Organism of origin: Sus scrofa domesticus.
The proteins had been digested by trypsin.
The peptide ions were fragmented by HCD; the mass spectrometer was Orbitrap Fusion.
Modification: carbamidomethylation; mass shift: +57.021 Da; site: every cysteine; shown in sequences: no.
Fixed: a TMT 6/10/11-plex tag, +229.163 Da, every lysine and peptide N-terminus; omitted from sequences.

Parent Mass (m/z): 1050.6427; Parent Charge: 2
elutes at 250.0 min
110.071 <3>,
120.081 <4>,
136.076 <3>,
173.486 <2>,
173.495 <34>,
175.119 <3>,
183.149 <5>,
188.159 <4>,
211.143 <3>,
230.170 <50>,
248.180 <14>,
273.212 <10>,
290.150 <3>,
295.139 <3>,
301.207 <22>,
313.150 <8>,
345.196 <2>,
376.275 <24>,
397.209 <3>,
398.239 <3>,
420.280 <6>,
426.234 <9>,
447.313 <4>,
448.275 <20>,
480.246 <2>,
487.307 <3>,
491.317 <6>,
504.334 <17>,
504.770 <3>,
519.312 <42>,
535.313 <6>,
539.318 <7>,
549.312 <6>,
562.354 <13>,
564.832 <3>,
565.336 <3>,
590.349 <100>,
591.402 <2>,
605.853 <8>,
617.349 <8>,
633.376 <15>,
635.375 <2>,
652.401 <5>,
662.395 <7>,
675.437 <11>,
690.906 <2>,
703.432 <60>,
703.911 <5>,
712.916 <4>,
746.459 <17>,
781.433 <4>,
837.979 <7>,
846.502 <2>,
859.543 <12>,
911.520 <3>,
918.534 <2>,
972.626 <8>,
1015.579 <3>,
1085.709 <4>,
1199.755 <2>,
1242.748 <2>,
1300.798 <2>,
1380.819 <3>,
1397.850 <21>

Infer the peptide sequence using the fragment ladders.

A neutral mass of 2099.271 Da follows from the precursor at m/z 1050.6427 with charge 2+.

Beginning at water plus a proton (19.018), read the y ions from the C-terminus:
y1 376.275: +357.257 = K(+229.16)
y2 504.334: +128.059 = Q
y3 633.376: +129.042 = E
y4 746.459: +113.083 = L/I
y5 859.543: +113.084 = L/I
y6 972.626: +113.083 = L/I
y7 1085.709: +113.083 = L/I
y8 1199.755: +114.046 = N
y9 1300.798: +101.043 = T
y10 1397.850: +97.052 = P
From the last y ion to the intact peptide (MH+): 702.43 = an unread stretch

With a proton (1.007) as the starting point, the b ladder from the N-terminus reads:
b1 301.207: +300.200 = A with the terminal +229.16
b2 448.275: +147.068 = F
b3 519.312: +71.037 = A
b4 590.349: +71.037 = A
b5 703.432: +113.083 = L/I
b? 1015.579: +312.147 = an unread stretch

Peptide matched to the spectrum: AFAAIPTNILLLEQK, computed mass 2099.276 Da. The ladders do not distinguish L from I.

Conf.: 99%
Fragment annotation:
376.275 y1
504.334 y2
633.376 y3
746.459 y4
859.543 y5
972.626 y6
1085.709 y7
1199.755 y8
1300.798 y9
1397.850 y10
301.207 b1
448.275 b2
519.312 b3
590.349 b4
703.432 b5
1015.579 b8
487.307 y2-NH3
1380.819 y10-NH3
273.212 a1
420.280 a2
491.317 a3
562.354 a4
675.437 a5
183.149 int IP-CO
211.143 int IP
290.150 int FAA
295.139 int PTN-H2O
313.150 int PTN
426.234 int IPTN
539.318 int PTNIL
652.401 int PTNILL
120.081 Imm-F
230.170 cleaved tag